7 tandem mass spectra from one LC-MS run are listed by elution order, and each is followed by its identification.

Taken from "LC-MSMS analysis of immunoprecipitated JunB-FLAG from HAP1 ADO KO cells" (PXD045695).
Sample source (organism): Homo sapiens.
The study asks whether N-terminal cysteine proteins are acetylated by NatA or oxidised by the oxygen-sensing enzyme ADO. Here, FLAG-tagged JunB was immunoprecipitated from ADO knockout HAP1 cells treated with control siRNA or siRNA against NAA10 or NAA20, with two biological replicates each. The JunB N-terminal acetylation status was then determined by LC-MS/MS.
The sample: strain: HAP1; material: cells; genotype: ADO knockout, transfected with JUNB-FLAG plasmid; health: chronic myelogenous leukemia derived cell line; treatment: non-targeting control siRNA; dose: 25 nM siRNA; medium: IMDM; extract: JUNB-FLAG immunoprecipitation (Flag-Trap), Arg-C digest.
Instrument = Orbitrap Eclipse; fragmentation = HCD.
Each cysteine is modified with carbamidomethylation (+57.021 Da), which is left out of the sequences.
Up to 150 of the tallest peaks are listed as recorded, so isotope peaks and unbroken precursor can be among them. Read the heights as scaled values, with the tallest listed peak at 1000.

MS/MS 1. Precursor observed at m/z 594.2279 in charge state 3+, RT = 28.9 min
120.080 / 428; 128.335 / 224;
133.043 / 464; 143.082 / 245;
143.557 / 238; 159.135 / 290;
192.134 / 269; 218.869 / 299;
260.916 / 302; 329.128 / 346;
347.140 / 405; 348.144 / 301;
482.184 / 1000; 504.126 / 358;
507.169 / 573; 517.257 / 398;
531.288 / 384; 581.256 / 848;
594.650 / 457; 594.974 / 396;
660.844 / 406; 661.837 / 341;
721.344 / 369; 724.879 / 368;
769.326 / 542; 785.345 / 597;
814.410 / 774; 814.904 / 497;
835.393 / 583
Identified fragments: 482.184 [y3], 581.256 [y4], 785.345 [y6], 347.140 [b3], 507.169 [b4], 517.257 [y4-CH4SO], 721.344 [y6-CH4SO], 835.393 [y7-CH4SO], 329.128 [b3-H2O], 133.043 [a1], 120.080 [F immonium]
Best hit: CSVCSCQNGFVM[Oxidation]CR
Probability: 90%
Next best: nothing close

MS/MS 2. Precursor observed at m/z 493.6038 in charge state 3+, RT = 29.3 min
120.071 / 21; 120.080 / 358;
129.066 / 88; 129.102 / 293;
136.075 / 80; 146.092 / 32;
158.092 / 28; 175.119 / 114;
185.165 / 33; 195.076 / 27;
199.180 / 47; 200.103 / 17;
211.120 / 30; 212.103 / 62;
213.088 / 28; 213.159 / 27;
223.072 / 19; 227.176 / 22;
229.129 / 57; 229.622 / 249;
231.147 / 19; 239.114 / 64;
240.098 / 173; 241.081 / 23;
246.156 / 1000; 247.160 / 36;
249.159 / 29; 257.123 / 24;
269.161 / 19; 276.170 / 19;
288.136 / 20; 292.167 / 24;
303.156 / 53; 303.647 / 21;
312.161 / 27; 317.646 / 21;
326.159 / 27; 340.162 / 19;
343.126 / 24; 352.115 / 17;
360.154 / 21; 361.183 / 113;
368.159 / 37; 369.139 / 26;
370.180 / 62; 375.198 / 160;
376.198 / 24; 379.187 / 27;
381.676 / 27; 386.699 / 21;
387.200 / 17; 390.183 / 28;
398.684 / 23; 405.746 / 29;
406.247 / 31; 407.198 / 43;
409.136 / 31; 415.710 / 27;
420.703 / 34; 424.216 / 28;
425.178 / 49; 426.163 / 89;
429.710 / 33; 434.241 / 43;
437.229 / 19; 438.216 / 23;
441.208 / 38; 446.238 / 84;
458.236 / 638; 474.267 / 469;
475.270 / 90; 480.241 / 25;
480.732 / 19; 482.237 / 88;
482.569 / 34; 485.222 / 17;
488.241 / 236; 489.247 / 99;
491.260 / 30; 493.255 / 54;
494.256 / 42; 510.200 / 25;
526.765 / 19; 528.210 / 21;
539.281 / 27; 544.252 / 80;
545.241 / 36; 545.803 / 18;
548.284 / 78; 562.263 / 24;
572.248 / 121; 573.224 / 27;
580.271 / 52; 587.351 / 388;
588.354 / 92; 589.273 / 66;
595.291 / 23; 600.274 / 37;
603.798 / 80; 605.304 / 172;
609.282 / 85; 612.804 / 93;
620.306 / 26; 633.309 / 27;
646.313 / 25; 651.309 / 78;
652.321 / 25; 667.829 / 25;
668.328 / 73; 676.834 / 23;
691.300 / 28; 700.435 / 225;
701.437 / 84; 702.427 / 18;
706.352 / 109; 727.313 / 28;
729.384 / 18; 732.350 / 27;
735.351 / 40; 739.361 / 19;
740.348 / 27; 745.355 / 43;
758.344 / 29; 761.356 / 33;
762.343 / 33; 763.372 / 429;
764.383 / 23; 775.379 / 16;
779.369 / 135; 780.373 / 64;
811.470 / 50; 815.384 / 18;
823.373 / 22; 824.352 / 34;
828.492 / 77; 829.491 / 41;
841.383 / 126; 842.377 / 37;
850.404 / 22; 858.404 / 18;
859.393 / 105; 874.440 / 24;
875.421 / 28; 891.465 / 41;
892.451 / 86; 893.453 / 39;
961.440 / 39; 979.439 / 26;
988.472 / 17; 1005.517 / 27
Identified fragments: 175.119 [y1], 246.156 [y2], 375.198 [y3], 474.267 [y4], 587.351 [y5], 700.435 [y6], 828.492 [y7], 292.167 [b2], 580.271 [b5], 651.309 [b6], 326.159 [b6++], 779.369 [b7], 390.183 [b7++], 892.451 [b8], 158.092 [y1-NH3], 229.129 [y2-NH3], 811.470 [y7-NH3], 405.746 [y7-H2O++], 361.183 [b3-H2O], 562.263 [b5-H2O], 317.646 [b6-NH3++], 761.356 [b7-H2O], 762.343 [b7-NH3], 381.676 [b7-NH3++], 874.440 [b8-H2O], 875.421 [b8-NH3], 438.216 [b8-NH3++], 360.154 [int. SNSA], 136.075 [Y immonium], 247.160 [y2 M+1], 376.198 [y3 M+1], 475.270 [y4 M+1], 588.354 [y5 M+1], 701.437 [y6 M+1], 780.373 [b7 M+1], 829.491 [y7 M+1], 893.453 [b8 M+1]
Best hit: YKSNSAQLLVEAR
Probability: 99%
Next best: nothing close
Looks chimeric with: QQEGFKGTFPDAR (3+), giving 257.123 [b2], 458.236 [y4], 605.304 [y5], 706.352 [y6], 763.372 [y7], 891.465 [y8]

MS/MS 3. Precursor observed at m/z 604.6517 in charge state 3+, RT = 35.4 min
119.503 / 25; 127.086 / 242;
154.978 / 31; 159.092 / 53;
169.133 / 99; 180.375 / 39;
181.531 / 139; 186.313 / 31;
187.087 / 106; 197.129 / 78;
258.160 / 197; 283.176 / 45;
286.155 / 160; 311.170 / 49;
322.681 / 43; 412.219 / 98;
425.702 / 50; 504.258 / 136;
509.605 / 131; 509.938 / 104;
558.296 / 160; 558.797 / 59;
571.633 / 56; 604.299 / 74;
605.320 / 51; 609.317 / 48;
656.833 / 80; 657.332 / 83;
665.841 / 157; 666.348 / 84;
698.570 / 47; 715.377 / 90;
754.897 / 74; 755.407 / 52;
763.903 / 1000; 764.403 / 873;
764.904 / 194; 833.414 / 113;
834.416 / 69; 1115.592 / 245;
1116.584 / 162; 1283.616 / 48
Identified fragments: 504.258 [y5], 833.414 [y8], 1115.592 [y11], 558.296 [y11++], 665.841 [y13++], 715.377 [y14++], 763.903 [y15++], 509.605 [y15+++], 571.633 [y16+++], 286.155 [b2], 656.833 [y13-H2O++], 657.332 [y13-NH3++], 754.897 [y15-H2O++], 258.160 [a2], 169.133 [int. PV-CO], 197.129 [int. PV], 283.176 [int. PGK], 311.170 [int. PVN], 412.219 [int. PVNT], 159.092 [W immonium], 509.938 [y15+++ M+1], 558.797 [y11++ M+1], 666.348 [y13++ M+1], 764.403 [y15++ M+1], 764.904 [y15++ M+2], 834.416 [y8 M+1]
Best hit: VWPVNTPGKSLESQGGR
Probability: 90%
Next best: nothing close

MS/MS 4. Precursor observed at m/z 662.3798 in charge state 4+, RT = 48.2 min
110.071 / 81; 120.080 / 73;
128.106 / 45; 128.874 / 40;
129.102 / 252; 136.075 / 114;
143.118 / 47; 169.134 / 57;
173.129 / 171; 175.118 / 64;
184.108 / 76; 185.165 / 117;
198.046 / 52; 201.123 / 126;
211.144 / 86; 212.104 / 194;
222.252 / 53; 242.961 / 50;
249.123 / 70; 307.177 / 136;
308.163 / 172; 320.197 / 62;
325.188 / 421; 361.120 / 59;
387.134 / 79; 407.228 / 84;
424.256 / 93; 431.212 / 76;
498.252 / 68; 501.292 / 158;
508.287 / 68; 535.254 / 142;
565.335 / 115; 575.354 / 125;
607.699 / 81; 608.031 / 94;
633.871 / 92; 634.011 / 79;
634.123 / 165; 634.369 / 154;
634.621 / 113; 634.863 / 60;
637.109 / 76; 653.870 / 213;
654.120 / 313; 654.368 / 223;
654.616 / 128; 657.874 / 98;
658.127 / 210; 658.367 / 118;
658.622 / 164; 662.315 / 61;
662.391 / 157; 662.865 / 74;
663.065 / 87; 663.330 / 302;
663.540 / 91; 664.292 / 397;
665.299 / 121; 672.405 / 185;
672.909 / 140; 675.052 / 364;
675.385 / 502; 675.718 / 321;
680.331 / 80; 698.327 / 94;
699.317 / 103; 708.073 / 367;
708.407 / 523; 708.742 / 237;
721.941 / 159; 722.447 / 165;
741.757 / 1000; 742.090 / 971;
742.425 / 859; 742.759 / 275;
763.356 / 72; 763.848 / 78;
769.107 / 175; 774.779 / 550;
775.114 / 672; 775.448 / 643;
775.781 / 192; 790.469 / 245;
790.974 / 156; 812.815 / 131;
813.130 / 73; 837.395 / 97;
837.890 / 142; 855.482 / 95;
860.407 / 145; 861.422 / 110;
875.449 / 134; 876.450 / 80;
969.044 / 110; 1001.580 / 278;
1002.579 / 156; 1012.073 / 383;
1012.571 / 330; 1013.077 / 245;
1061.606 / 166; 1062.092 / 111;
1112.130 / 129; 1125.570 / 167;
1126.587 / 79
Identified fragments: 175.118 [y1], 575.354 [y5], 1001.580 [y9], 501.292 [y9++], 565.335 [y10++], 672.405 [y12++], 721.941 [y13++], 607.699 [y16+++], 1012.073 [y18++], 675.052 [y18+++], 1061.606 [y19++], 708.073 [y19+++], 1112.130 [y20++], 741.757 [y20+++], 774.779 [y21+++], 633.871 [y23++++], 212.104 [b2], 325.188 [b3], 424.256 [b4], 307.177 [b3-H2O], 308.163 [b3-NH3], 407.228 [b4-NH3], 184.108 [a2], 657.874 [precursor-H2O++++], 658.127 [precursor-NH3++++], 173.129 [int. VT-CO], 201.123 [int. VT], 211.144 [int. PL], 110.071 [H immonium], 608.031 [y16+++ M+1], 634.123 [y23++++ M+1], 634.369 [y23++++ M+2], 634.621 [y23++++ M+3], 672.909 [y12++ M+1], 675.385 [y18+++ M+1], 675.718 [y18+++ M+2], 708.407 [y19+++ M+1], 708.742 [y19+++ M+2], 722.447 [y13++ M+1], 742.090 [y20+++ M+1], 742.425 [y20+++ M+2], 742.759 [y20+++ M+3], 775.114 [y21+++ M+1], 775.448 [y21+++ M+2], 775.781 [y21+++ M+3], 1002.579 [y9 M+1], 1012.571 [y18++ M+1], 1013.077 [y18++ M+2]
Best hit: NPLVTVSDLQHVTLKPNSKVLSTR
Probability: 99%
Next best: nothing close

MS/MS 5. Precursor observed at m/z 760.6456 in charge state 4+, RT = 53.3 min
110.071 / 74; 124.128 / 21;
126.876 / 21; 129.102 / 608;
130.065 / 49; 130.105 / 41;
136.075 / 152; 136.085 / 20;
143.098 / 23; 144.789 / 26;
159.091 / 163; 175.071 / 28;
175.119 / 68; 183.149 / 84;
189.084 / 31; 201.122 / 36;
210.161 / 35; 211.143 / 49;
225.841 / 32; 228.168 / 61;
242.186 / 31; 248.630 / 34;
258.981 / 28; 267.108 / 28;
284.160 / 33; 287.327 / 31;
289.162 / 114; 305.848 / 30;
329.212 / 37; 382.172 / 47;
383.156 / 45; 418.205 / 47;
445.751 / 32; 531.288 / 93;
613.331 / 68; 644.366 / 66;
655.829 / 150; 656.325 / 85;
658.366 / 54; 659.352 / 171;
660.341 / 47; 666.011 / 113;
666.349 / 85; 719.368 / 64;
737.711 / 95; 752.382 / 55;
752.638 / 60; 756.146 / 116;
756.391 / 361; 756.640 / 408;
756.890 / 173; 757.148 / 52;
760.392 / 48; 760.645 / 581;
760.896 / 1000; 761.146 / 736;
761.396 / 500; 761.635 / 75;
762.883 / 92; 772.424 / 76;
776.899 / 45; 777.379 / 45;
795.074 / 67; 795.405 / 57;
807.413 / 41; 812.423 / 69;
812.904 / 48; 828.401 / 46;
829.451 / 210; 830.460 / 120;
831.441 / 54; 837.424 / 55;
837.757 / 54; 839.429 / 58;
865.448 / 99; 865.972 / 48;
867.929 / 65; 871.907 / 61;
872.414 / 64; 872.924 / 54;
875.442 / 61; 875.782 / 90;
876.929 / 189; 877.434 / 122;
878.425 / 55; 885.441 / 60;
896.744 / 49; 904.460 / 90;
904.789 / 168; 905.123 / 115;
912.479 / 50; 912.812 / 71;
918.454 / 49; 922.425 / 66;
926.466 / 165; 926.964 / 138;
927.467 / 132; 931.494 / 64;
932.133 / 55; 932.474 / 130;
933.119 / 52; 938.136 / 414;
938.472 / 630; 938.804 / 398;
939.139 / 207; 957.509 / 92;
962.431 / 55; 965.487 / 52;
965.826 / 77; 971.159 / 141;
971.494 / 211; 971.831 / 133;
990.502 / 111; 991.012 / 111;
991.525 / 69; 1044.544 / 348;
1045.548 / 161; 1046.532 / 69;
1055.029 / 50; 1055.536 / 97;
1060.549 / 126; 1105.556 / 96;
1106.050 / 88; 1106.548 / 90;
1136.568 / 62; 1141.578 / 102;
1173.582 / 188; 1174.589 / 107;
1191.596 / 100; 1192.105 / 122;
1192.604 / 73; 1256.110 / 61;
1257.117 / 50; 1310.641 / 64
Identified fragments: 175.119 [y1], 289.162 [y2], 418.205 [y3], 531.288 [y4], 659.352 [y5], 772.424 [y6], 829.451 [y7], 957.509 [y8], 1044.544 [y9], 1173.582 [y10], 1310.641 [y11], 655.829 [y11++], 776.899 [y13++], 876.929 [y15++], 926.466 [y16++], 990.502 [y17++], 1055.029 [y18++], 1105.556 [y19++], 1191.596 [y21++], 1256.110 [y22++], 875.442 [y23+++], 904.460 [y24+++], 938.136 [y25+++], 971.159 [y26+++], 228.168 [b2], 1060.549 [b10], 644.366 [b12++], 666.011 [b18+++], 737.711 [b20+++], 812.423 [y7-NH3], 867.929 [y15-H2O++], 1046.532 [y18-NH3++], 210.161 [b2-H2O], 211.143 [b2-NH3], 756.146 [precursor-H2O++++], 756.391 [precursor-NH3++++], 760.645 [precursor++++], 201.122 [int. VT], 267.108 [int. EH], 110.071 [H immonium], 656.325 [y11++ M+1], 666.349 [b18+++ M+1], 756.640 [precursor-NH3++++ M+1], 756.890 [precursor-NH3++++ M+2], 757.148 [precursor-NH3++++ M+3], 760.896 [precursor++++ M+1], 761.146 [precursor++++ M+2], 761.396 [precursor++++ M+3], 830.460 [y7 M+1], 875.782 [y23+++ M+1], 877.434 [y15++ M+1], 904.789 [y24+++ M+1], 905.123 [y24+++ M+2], 926.964 [y16++ M+1], 927.467 [y16++ M+2], 938.472 [y25+++ M+1], 938.804 [y25+++ M+2], 939.139 [y25+++ M+3], 971.494 [y26+++ M+1], 971.831 [y26+++ M+2], 991.012 [y17++ M+1], 1045.548 [y9 M+1], 1055.536 [y18++ M+1], 1106.050 [y19++ M+1], 1106.548 [y19++ M+2], 1174.589 [y10 M+1], 1192.105 [y21++ M+1], 1192.604 [y21++ M+2]
Best hit: KVTSLETATEKVEALEHESQGLQLENR
Probability: 99%
Next best: nothing close

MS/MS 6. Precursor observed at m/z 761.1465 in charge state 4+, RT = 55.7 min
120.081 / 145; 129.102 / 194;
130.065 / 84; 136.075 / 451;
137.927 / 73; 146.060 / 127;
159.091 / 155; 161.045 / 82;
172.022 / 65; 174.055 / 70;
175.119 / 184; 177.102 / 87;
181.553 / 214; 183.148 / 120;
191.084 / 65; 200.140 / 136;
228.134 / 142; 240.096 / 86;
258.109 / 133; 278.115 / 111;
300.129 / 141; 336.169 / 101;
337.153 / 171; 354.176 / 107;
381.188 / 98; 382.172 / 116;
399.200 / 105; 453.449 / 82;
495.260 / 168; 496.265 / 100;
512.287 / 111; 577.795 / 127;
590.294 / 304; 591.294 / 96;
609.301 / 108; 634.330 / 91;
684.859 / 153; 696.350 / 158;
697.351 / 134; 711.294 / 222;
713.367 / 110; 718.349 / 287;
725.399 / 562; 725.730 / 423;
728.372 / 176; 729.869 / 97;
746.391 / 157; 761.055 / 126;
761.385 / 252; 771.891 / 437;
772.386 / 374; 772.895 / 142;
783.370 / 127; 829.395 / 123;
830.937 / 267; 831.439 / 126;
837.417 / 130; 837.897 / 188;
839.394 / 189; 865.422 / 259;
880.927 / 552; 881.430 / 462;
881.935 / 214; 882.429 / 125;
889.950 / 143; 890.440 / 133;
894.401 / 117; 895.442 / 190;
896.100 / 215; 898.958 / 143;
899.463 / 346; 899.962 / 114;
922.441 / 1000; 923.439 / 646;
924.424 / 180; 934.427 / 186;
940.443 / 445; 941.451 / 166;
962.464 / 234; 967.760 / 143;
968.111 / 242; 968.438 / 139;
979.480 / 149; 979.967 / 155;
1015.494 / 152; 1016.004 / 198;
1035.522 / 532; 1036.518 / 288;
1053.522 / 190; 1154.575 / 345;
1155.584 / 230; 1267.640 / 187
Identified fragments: 175.119 [y1], 590.294 [y5], 718.349 [y6], 865.422 [y7], 922.441 [y8], 1035.522 [y9], 228.134 [b2], 512.287 [b5], 898.958 [b17++], 979.480 [y18-H2O++], 979.967 [y18-NH3++], 495.260 [b5-NH3], 725.399 [b14-NH3++], 889.950 [b17-H2O++], 890.440 [b17-NH3++], 200.140 [a2], 120.081 [F immonium], 496.265 [b5-NH3 M+1], 591.294 [y5 M+1], 923.439 [y8 M+1], 1036.518 [y9 M+1]
Best hit: QVGQVAKQQVASLETNDPILGFQATNER
Probability: 90%
Next best: nothing close

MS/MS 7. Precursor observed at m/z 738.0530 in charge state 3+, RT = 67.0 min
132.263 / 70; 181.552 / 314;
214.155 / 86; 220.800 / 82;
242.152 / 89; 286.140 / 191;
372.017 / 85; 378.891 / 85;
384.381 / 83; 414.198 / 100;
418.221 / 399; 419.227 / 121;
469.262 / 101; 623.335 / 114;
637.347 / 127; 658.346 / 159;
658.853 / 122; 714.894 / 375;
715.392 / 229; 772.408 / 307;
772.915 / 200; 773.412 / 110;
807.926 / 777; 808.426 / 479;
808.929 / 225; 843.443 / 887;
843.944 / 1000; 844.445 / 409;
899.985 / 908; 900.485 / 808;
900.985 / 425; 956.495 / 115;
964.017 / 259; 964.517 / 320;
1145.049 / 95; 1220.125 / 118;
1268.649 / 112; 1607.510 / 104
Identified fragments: 418.221 [y3], 658.346 [y11++], 714.894 [y12++], 772.408 [y13++], 807.926 [y14++], 843.443 [y15++], 899.985 [y16++], 964.017 [y17++], 286.140 [b3], 414.198 [b4], 214.155 [int. LQ-CO], 242.152 [int. LQ], 419.227 [y3 M+1], 658.853 [y11++ M+1], 715.392 [y12++ M+1], 772.915 [y13++ M+1], 773.412 [y13++ M+2], 808.426 [y14++ M+1], 808.929 [y14++ M+2], 843.944 [y15++ M+1], 844.445 [y15++ M+2], 900.485 [y16++ M+1], 900.985 [y16++ M+2], 964.517 [y17++ M+1]
Best hit: DGLQLAADIASLQNRIDWGR
Probability: 90%
Next best: nothing close